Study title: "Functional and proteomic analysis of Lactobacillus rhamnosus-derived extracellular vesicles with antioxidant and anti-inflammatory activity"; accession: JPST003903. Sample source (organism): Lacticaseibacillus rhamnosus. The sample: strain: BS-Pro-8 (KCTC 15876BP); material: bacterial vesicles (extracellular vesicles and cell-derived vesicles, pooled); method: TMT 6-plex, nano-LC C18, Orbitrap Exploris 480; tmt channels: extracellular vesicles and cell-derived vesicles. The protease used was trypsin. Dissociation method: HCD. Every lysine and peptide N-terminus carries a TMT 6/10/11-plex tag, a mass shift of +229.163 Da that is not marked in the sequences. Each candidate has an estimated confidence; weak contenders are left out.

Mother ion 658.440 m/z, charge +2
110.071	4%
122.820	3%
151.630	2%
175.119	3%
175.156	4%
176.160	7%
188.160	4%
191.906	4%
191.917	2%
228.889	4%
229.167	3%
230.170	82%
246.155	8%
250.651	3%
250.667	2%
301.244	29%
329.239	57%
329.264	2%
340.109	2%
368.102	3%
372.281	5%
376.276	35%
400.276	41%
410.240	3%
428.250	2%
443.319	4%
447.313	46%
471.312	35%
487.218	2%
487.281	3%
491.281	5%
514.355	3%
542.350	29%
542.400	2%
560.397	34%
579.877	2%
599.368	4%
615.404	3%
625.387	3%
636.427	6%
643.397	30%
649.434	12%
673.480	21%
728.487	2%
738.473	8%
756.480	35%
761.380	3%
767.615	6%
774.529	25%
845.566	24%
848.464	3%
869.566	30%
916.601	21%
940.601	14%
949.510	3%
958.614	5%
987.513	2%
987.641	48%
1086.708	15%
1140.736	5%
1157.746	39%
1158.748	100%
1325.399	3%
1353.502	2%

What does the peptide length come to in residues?
9 residues in total.

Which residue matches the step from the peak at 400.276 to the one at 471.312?
The gap amounts to 71.036; the matching residue is alanine (A) at residue mass 71.037.

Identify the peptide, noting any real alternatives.
VAAATLIAK (confident, 99%)

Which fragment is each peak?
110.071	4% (?)
122.820	3% (?)
151.630	2% (?)
175.119	3% (?)
175.156	4% (?)
176.160	7% (?)
188.160	4% (?)
191.906	4% (?)
191.917	2% (?)
228.889	4% (?)
229.167	3% (?)
230.170	82% (cleaved tag)
246.155	8% (?)
250.651	3% (?)
250.667	2% (?)
301.244	29% (a1)
329.239	57% (b1)
329.264	2% (?)
340.109	2% (?)
368.102	3% (?)
372.281	5% (a2)
376.276	35% (y1)
400.276	41% (b2)
410.240	3% (?)
428.250	2% (?)
443.319	4% (a3)
447.313	46% (y2)
471.312	35% (b3)
487.218	2% (?)
487.281	3% (?)
491.281	5% (?)
514.355	3% (a4)
542.350	29% (b4)
542.400	2% (?)
560.397	34% (y3)
579.877	2% (?)
599.368	4% (?)
615.404	3% (a5)
625.387	3% (b5-H2O)
636.427	6% (?)
643.397	30% (b5)
649.434	12% (precursor-H2O²⁺)
673.480	21% (y4)
728.487	2% (a6)
738.473	8% (b6-H2O)
756.480	35% (b6)
761.380	3% (?)
767.615	6% (?)
774.529	25% (y5)
845.566	24% (y6)
848.464	3% (?)
869.566	30% (b7)
916.601	21% (y7)
940.601	14% (b8)
949.510	3% (?)
958.614	5% (?)
987.513	2% (?)
987.641	48% (y8)
1086.708	15% (?)
1140.736	5% (?)
1157.746	39% (?)
1158.748	100% (?)
1325.399	3% (?)
1353.502	2% (?)

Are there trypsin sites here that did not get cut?
It has none.

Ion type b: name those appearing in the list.
b1, b2, b3, b4, b5, b6, b7 and b8.